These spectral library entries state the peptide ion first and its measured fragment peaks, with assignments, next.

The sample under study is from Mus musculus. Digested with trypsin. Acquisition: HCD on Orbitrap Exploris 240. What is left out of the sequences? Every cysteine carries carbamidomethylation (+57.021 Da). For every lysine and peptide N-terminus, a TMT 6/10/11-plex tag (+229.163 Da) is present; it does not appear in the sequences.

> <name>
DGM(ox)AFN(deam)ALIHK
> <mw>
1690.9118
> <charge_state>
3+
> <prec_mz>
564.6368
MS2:
110.070/42 = imm H
120.079/79 = imm F
159.074/6
229.131/5
230.166/46 = whole tag
248.176/14
257.167/67 = y2^2+
263.099/9 = internal FN(deam)
313.708/9 = y3^2+
317.197/6 = a1
345.192/6 = b1
376.270/84 = y1
402.213/11 = b2
485.248/11 = b3-64
513.327/100 = y2
523.336/17
528.290/6
549.245/28 = b3
556.284/27 = b4-64
592.287/10 = a4
620.282/44 = b4
626.409/31 = y3
638.361/13
649.341/7
675.355/9
703.349/17 = b5-64
739.490/11 = y4
766.988/6
767.347/12 = b5
767.486/8
810.526/6 = y5
818.374/48 = b6-64
861.417/9
882.371/18 = b6
889.410/45 = b7-64
925.553/7 = y6
953.407/25 = b7
974.497/6
1002.492/16 = b8-64
1066.490/6 = b8
END
Probability correct: 0.99

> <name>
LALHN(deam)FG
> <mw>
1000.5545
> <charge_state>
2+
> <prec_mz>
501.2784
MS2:
110.070/100 = imm H
120.079/17 = imm F
156.075/3
166.059/1
181.106/2
189.099/4
217.094/4
218.078/1
223.105/6 = y2
230.167/8 = whole tag
235.079/1
235.104/27 = internal N(deam)F-28
251.146/2 = internal LH
253.089/13 = internal HN(deam)
263.099/5 = internal N(deam)F
310.721/2
315.254/5 = a1
318.719/4
332.716/6 = b4^2+
341.721/2
343.249/17 = b1
354.237/2
366.171/2 = internal LHN(deam)
376.270/1
386.291/8 = a2
390.229/15 = b5^2+
400.156/2 = internal HN(deam)F
413.301/1
414.260/1
414.285/71 = b2
431.312/2
457.176/3 = y4-18
475.186/3 = y4
492.272/1 = precursor-18^2+
499.373/17 = a3
527.367/89 = b3
636.430/5 = a4
664.423/5 = b4
682.433/1
779.449/2 = b5
END
Probability correct: 0.95

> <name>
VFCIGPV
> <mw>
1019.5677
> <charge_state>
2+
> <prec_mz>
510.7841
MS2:
111.022/4
116.015/14
117.048/4
120.079/13 = imm F
120.803/4
133.041/8 = imm C(cam)
136.125/4
145.633/4
154.054/4
154.719/4
155.079/27 = internal GP
155.212/5
155.861/4
173.806/5
208.833/4
215.136/85 = y2
228.104/13
230.167/23 = whole tag
272.156/12 = y3
301.239/23 = a1
329.233/41 = b1
341.067/4
448.304/5 = a2
460.729/4
476.300/60 = b2
492.518/5
493.326/32
545.321/34
549.349/5
608.333/67 = a3
636.328/100 = b3
671.714/4
721.414/23 = a4
749.408/10 = b4
798.432/5
806.431/30 = b5
1030.134/4
END
Probability correct: 0.90